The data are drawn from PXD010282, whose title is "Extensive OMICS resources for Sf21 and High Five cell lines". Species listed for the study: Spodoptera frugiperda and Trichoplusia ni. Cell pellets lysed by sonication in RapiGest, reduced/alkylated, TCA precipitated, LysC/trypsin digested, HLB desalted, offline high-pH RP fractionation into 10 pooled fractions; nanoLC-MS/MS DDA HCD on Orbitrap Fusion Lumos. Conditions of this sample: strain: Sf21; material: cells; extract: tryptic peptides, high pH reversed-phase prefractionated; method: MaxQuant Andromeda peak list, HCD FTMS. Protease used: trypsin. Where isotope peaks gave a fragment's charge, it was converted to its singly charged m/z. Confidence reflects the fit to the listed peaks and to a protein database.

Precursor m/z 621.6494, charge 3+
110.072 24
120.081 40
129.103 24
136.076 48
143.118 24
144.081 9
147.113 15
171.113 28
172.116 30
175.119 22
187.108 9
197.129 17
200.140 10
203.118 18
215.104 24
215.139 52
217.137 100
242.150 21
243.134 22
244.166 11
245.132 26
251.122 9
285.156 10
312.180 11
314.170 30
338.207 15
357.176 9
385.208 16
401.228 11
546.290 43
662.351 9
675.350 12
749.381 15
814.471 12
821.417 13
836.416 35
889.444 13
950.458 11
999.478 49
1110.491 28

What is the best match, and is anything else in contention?
ELLGLNLC[+57.0215]EFQPHHR - 99%

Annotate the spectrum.
215.139 (a2), 546.290 (y4), 120.081 (F immonium), 1110.491 (y8), 110.072 (H immonium), 175.119 (y1), 243.134 (b2), 338.207 (b3-H2O), 821.417 (y6), 950.458 (y7), 312.180 (y2), 285.156 (int. GLN)

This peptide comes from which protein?
Protein-lysine N-methyltransferase SFRICE_009493 (LOC118275412, A0A2H1VX90, Spodoptera frugiperda), residues 181 to 195.

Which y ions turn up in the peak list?
y1, y2, y4, y6, y7 and y8.